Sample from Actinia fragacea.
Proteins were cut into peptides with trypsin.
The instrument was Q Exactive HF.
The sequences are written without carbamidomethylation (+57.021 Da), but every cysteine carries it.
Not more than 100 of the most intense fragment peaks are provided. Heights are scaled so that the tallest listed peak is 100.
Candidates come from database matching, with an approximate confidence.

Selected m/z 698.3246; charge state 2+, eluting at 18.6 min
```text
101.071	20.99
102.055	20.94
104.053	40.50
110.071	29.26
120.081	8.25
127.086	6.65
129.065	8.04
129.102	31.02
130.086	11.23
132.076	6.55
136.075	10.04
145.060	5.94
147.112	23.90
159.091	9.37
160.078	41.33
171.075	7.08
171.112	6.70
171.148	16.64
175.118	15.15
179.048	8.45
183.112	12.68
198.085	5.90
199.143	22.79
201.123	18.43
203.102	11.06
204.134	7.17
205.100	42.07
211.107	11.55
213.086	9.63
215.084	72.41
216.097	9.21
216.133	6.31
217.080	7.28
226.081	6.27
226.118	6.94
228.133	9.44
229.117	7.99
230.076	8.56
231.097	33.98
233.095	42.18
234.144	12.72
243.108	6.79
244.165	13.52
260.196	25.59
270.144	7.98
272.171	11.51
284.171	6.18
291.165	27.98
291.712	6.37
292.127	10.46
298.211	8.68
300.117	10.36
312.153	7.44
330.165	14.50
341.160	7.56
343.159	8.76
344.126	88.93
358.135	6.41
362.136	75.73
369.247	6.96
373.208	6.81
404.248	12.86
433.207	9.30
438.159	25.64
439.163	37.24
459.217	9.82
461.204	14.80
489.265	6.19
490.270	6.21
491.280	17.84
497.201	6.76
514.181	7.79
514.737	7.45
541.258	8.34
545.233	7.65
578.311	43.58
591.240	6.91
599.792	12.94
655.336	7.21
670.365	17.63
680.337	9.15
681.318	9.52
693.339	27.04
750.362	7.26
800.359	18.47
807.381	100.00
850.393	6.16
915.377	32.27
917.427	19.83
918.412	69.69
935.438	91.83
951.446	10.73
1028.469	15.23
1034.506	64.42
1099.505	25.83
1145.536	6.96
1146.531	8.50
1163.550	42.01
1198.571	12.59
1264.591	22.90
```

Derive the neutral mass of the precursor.
Neutral mass = 2 × (m/z − 1.00728) = 1394.635 Da.

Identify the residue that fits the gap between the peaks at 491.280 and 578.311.
Difference 87.031, in line with serine (S) (residue mass 87.032).

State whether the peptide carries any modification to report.
The answer is no.

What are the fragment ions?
{"147.112": "y1+", "234.144": "y2+", "291.165": "y3+", "404.248": "y4+", "491.280": "y5+", "578.311": "y6+", "693.339": "y7+", "807.381": "y8+", "935.438": "y9+", "1034.506": "y10+", "1163.550": "y11+", "1264.591": "y12+", "233.095": "b2+", "362.136": "b3+", "461.204": "b4+", "129.102": "y1-H2O+", "130.086": "y1-NH3+", "216.133": "y2-H2O+", "917.427": "y9-H2O+", "918.412": "y9-NH3+", "459.217": "y9-H2O++", "1145.536": "y11-H2O+", "1146.531": "y11-NH3+", "215.084": "b2-H2O+", "344.126": "b3-H2O+", "205.100": "a2+", "433.207": "a4+", "145.060": "GS internal", "171.112": "LG internal", "183.112": "SL-H2O internal", "201.123": "SL internal", "203.102": "TE-CO internal", "211.107": "EV-H2O internal", "213.086": "TE-H2O internal", "228.133": "VQ internal", "229.117": "EV internal", "230.076": "ND internal", "231.097": "TE internal", "243.108": "QN internal", "312.153": "TEV-H2O internal", "330.165": "TEV internal", "358.135": "QND internal", "101.071": "immonium Q", "102.055": "immonium E", "104.053": "immonium M"}

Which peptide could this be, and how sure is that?
MTEVQNDSSLGSK
Probability: 99%

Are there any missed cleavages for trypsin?
No, none.

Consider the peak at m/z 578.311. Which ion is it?
Ion: y6+. m/z: 578.311. Corresponds to the last 6 residues (SSLGSK), charge 1+.

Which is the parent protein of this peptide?
Pyruvate kinase (LOC116300021, A0A6P8I9C5, Actinia tenebrosa), residues 192 to 204.